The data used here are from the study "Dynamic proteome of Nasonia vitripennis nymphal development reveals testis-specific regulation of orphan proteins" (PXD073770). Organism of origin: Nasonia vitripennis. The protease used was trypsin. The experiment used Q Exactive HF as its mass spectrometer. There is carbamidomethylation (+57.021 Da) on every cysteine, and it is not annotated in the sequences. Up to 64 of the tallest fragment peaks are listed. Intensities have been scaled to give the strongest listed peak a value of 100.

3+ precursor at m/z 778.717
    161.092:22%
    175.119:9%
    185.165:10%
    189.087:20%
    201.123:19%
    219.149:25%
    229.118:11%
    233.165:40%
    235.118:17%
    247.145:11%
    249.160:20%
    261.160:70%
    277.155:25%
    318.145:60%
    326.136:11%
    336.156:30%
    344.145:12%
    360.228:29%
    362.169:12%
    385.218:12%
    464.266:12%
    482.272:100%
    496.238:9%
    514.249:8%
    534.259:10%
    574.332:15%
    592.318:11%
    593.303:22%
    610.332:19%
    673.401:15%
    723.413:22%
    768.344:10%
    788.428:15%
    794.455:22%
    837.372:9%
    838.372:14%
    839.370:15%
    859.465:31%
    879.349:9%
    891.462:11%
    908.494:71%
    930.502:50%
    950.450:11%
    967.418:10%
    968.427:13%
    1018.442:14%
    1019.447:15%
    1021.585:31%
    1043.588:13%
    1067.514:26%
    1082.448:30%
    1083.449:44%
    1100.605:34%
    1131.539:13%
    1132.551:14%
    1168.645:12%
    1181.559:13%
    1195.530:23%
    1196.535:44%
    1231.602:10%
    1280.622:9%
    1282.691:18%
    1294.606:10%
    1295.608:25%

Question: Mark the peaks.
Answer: 385.218 [y3 +HTK] | 482.272 [y4 +P] | 610.332 [y5 +Q] | 723.413 [y6 +I] | 794.455 [y7 +A] | 908.494 [y8 +N] | 1021.585 [y9 +I] | 1168.645 [y10 +F] | 1282.691 [y11 +N] | 189.087 [b2 +TS] | 336.156 [b3 +F] | 464.266 [y4-18] | 592.318 [y5-18] | 593.303 [y5-17] | 891.462 [y8-17] | 318.145 [b3-18] | 161.092 [a2] | 362.169 [internal-FVD]

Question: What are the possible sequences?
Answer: TSFVDASNTENFINAIQPHTK
Confidence: 99%

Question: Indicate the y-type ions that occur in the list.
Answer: y3, y4, y5, y6, y7, y8, y9, y10 and y11.

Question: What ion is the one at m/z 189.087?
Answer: The annotation at m/z 189.087 is b2, which stands for the first 2 residues (TS), charge 1+.

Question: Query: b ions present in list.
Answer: b2 and b3.